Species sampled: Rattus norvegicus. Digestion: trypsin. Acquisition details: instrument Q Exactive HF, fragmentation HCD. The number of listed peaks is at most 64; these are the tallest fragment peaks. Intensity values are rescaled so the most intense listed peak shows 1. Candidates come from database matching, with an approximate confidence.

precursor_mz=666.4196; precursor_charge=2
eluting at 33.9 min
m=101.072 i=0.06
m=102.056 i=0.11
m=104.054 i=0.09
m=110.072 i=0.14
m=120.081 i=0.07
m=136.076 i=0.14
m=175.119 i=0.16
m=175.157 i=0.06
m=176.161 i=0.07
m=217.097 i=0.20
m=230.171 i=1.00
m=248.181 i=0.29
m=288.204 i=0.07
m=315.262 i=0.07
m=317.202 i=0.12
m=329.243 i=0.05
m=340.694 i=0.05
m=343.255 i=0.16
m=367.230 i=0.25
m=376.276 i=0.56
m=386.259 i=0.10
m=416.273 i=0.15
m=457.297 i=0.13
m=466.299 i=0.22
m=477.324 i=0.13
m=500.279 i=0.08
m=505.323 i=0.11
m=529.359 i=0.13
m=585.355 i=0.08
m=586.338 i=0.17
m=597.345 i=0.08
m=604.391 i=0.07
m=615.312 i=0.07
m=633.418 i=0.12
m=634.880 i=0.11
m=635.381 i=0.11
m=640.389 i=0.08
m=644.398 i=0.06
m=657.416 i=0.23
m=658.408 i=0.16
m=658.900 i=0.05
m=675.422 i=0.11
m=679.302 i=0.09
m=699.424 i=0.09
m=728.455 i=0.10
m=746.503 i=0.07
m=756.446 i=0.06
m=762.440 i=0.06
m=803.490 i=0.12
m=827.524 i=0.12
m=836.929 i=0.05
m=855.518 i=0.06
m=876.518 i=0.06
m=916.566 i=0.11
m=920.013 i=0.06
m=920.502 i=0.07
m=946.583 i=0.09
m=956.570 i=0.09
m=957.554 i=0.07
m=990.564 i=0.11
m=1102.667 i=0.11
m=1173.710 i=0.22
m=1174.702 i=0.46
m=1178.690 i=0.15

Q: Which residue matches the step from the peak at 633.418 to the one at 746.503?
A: The separation is 113.085, consistent with leucine or isoleucine (L/I) at residue mass 113.084.

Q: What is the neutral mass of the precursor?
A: Subtract 1.00728 from the m/z and multiply the result by 2: 1330.825 Da.

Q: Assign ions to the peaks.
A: 376.276 (y1+ +K[+229.1629]) | 477.324 (y2+ +T) | 633.418 (y4+ +GV) | 746.503 (y5+ +L) | 946.583 (y7+ +AE) | 386.259 (b2+ +[+229.1629]-GV) | 457.297 (b3+ +A) | 586.338 (b4+ +E) | 699.424 (b5+ +L) | 756.446 (b6+ +G) | 855.518 (b7+ +V) | 956.570 (b8+ +T) | 728.455 (a6+) | 827.524 (a7+) | 657.416 (p-H2O++) | 102.056 (immonium E) | 230.171 (tag ion)

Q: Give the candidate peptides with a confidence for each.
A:
* [+229.1629]-GVAELGVTK[+229.1629]	99%

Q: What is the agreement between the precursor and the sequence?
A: The calculated m/z is 666.4186, so the error is +1.5 ppm.

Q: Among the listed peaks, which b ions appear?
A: b2, b3, b4, b5, b6, b7 and b8.

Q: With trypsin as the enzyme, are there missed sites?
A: It has none.

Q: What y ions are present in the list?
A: y1, y2, y4, y5 and y7.